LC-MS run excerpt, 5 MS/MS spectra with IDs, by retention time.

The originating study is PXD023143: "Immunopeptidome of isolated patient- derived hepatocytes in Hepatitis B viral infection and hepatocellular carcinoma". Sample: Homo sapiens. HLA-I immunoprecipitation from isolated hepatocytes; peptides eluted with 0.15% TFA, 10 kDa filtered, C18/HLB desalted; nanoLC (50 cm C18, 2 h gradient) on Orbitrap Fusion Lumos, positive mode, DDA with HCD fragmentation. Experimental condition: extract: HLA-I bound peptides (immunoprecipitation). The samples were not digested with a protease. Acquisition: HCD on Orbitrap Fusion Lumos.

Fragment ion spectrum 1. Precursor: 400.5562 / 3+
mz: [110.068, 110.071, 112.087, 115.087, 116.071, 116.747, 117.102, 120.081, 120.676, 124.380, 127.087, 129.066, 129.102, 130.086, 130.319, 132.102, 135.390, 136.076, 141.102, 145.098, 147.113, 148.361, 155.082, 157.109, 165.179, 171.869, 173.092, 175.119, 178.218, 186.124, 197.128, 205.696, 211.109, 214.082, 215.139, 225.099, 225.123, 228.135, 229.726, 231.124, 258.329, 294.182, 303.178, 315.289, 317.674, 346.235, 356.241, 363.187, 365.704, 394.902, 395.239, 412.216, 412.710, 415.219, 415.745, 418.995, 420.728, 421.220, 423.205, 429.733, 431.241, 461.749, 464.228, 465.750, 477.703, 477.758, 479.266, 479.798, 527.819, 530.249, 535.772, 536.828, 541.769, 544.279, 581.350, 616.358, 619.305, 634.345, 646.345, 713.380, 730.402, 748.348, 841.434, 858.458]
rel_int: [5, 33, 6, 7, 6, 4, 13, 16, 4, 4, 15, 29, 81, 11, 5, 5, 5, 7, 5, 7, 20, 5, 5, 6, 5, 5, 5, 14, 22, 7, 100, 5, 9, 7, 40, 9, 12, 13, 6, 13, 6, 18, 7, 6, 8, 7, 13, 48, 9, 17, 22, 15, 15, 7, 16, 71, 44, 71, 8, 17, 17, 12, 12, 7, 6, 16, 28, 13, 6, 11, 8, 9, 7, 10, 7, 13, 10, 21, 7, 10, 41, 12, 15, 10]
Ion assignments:
  147.113 y1 +K
  294.182 y2 +F
  431.241 y3 +H
  616.358 y5 +GK
  730.402 y6 +N
  365.704 y6^2
  858.458 y7 +Q
  429.733 y7^2
  479.266 y8^2 +V
  129.102 y1-H2O
  130.086 y1-NH3
  713.380 y6-NH3
  841.434 y7-NH3
  421.220 y7-NH3^2
  225.123 b2-H2O
  215.139 a2
  110.071 Imm-H
  120.081 Imm-F
Peptide: EIVQNGKHFK
Probability: 99%
PTMs: none
Calculated mass: 1198.6459 Da
Cleavages seen: 7 of 9
Organism: Homo sapiens

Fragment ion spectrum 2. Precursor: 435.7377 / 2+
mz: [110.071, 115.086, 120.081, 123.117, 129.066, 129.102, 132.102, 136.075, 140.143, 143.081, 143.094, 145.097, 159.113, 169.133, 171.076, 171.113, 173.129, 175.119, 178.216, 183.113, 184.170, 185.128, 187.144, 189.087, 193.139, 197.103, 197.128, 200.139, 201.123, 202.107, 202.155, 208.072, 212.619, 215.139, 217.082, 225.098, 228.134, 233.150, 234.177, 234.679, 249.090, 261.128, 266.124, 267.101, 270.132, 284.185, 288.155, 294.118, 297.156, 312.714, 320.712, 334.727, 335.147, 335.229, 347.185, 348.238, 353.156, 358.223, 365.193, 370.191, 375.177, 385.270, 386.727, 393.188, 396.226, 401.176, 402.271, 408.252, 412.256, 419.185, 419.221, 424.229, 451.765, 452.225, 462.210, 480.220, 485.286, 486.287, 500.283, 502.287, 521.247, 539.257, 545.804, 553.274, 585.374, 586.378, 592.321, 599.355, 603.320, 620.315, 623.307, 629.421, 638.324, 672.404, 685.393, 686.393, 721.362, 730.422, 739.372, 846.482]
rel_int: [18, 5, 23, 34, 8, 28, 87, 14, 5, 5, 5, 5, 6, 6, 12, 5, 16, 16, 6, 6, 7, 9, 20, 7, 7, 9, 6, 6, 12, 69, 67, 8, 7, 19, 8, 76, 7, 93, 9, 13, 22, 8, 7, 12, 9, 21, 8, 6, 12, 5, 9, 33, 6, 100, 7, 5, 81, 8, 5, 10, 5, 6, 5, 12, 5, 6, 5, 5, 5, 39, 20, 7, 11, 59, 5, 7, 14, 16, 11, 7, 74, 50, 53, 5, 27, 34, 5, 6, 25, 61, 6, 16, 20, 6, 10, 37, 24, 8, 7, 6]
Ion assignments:
  132.102 y1 +L
  233.150 y2 +T
  225.098 b2 +SH
  353.156 b3 +Q
  452.225 b4 +V
  539.257 b5 +S
  270.132 b5^2
  638.324 b6 +V
  739.372 b7 +T
  370.191 b7^2
  215.139 y2-H2O
  335.147 b3-H2O
  521.247 b5-H2O
  261.128 b5-H2O^2
  620.315 b6-H2O
  721.362 b7-H2O
  197.103 a2
  424.229 a4
  288.155 internal SVT
  365.193 internal HQV
  110.071 Imm-H
Peptide: SHQVSVTL
Probability: 90%
PTMs: none
Calculated mass: 869.4607 Da
Cleavages seen: 6 of 7
Organism: Homo sapiens

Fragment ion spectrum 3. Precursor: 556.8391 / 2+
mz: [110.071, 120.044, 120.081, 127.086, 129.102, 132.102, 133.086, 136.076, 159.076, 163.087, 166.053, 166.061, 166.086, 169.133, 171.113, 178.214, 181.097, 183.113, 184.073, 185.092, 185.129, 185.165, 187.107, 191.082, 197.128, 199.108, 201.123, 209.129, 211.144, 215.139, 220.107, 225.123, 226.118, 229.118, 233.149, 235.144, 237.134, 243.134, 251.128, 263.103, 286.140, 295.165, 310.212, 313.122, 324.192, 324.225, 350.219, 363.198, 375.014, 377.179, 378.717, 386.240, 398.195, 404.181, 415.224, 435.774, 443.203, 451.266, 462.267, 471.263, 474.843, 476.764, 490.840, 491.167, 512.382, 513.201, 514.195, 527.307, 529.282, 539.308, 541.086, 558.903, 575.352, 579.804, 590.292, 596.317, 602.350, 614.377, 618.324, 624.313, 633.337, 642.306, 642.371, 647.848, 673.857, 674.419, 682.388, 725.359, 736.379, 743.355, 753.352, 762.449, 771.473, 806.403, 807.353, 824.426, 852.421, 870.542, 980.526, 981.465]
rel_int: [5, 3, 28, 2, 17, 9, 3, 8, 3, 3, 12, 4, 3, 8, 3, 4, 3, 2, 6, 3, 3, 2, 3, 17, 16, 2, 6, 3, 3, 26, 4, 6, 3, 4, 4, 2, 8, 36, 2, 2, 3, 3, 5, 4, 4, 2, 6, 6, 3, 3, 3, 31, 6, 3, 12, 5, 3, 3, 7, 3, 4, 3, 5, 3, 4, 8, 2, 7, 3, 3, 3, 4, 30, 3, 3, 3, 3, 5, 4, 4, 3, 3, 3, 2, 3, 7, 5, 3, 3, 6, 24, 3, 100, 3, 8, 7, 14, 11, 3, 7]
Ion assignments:
  363.198 y3 +STR
  462.267 y4 +V
  575.352 y5 +L
  674.419 y6 +V
  771.473 y7 +P
  386.240 y7^2
  870.542 y8 +V
  435.774 y8^2
  243.134 b2 +EI
  225.123 b2-H2O
  324.192 b3-H2O
  215.139 a2
  310.212 internal IVP
Peptide: EIVPVLVSTR
Probability: 98%
PTMs: none
Calculated mass: 1111.6601 Da
Cleavages seen: 6 of 9
Organism: Homo sapiens

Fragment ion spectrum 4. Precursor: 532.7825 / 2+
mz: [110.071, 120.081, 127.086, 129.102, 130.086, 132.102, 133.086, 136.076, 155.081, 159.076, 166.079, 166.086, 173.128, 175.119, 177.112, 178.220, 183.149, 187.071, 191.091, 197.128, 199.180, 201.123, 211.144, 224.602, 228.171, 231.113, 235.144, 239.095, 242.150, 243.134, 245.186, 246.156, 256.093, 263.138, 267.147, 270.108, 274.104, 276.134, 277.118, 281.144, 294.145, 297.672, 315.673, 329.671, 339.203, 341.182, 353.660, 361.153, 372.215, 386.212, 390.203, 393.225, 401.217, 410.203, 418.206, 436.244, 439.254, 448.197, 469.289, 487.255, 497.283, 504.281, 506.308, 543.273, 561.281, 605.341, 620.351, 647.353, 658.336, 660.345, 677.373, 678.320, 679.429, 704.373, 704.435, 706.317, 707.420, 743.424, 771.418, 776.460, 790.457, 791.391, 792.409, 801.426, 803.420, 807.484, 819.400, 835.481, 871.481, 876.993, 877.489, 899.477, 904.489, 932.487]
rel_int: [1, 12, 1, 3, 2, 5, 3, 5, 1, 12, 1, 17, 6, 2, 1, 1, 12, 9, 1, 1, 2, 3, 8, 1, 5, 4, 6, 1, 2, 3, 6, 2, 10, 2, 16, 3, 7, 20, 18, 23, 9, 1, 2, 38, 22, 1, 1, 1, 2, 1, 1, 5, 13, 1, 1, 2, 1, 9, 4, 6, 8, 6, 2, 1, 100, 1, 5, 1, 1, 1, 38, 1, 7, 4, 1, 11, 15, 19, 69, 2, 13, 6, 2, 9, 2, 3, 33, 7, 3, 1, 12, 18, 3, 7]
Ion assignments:
  166.086 y1 +F
  294.145 y2 +Q
  504.281 y4 +PL
  448.197 b4
  224.602 b4^2
  561.281 b5 +L
  281.144 b5^2
  658.336 b6 +P
  329.671 b6^2
  771.418 b7 +L
  386.212 b7^2
  899.477 b8 +Q
  276.134 y2-H2O
  277.118 y2-NH3
  390.203 y3-NH3
  487.255 y4-NH3
  497.283 b5-CH4SO
  543.273 b5-H2O
  707.420 b7-CH4SO
  835.481 b8-CH4SO
  743.424 a7
  871.481 a8
  183.149 internal LP-CO
  211.144 internal LP
  242.150 internal LQ
  339.203 internal PLQ
  120.081 Imm-F
Peptide: RSM(+15.99)GLPLQF
Probability: 90%
PTMs: oxidation on M3
Calculated mass: 1063.5485 Da
Cleavages seen: 5 of 8
Organism: Homo sapiens

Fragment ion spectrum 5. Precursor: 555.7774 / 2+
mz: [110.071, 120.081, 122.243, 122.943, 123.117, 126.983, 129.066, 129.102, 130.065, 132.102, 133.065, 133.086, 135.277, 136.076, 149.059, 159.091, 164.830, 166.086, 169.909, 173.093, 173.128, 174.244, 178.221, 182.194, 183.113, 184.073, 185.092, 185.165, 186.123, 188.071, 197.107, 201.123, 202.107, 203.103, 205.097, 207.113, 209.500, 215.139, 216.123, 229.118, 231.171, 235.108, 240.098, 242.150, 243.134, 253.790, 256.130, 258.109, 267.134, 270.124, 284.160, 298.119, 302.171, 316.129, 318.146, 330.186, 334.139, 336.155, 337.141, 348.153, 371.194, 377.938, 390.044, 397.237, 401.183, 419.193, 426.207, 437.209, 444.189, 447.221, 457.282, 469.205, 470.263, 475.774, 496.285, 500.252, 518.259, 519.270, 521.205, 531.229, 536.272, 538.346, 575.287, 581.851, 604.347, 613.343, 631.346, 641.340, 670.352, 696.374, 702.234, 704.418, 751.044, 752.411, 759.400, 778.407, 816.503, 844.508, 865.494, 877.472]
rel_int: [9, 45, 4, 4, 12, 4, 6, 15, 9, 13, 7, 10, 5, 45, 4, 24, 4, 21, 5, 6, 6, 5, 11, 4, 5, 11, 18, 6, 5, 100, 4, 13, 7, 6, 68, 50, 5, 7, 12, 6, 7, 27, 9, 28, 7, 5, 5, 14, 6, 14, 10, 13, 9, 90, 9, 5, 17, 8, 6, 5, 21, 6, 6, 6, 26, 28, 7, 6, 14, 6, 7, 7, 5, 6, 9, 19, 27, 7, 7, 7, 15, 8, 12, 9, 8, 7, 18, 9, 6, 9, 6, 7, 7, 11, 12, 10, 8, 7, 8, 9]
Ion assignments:
  205.097 y1 +W
  334.139 y2 +E
  575.287 y4 +LQ
  235.108 b2 +AY
  336.155 b3 +T
  536.272 b5 +TV
  316.129 y2-H2O
  444.189 y3-H2O
  318.146 b3-H2O
  419.193 b4-H2O
  518.259 b5-H2O
  631.346 b6-H2O
  759.400 b7-H2O
  207.113 a2
  284.160 internal TTV-H2O
  302.171 internal TTV
  371.194 internal LQE
  470.263 internal VLQE
  136.076 Imm-Y
  159.091 Imm-W
Peptide: AYTTVLQEW
Probability: 95%
PTMs: none
Calculated mass: 1109.5393 Da
Cleavages seen: 5 of 8
Organism: Homo sapiens